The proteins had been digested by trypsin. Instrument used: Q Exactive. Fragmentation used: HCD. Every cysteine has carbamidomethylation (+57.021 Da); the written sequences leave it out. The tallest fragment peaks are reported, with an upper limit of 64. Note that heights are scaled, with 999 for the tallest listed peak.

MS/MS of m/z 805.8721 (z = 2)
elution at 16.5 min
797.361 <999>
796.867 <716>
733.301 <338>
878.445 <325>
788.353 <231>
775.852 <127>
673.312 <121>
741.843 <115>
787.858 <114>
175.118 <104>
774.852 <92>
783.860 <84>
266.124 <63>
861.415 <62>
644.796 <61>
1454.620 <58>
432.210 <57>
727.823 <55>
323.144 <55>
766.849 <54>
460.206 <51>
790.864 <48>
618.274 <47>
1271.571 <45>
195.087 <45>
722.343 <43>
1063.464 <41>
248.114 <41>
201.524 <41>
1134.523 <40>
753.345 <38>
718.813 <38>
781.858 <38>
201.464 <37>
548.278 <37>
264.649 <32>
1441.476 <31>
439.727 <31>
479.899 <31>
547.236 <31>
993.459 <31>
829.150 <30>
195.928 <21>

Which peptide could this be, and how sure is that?
* AGHGHSADSSRQSGTR (0.99)

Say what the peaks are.
175.118 = y1; 195.087 = internal GH; 248.114 = b3-H2O; 266.124 = b3; 323.144 = b4; 432.210 = a5; 439.727 = y8++; 460.206 = b5; 547.236 = b6; 548.278 = y5; 618.274 = b7; 644.796 = y12++; 673.312 = y13++; 718.813 = b15++; 733.301 = b8; 741.843 = y14++; 796.867 = prec-H2O++; 797.361 = prec-NH3++; 861.415 = y8-NH3; 878.445 = y8; 993.459 = y9; 1063.464 = b11; 1134.523 = y11-NH3; 1271.571 = y12-NH3

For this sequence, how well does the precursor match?
Against the calculated m/z of 805.8725, the error is -0.6 ppm.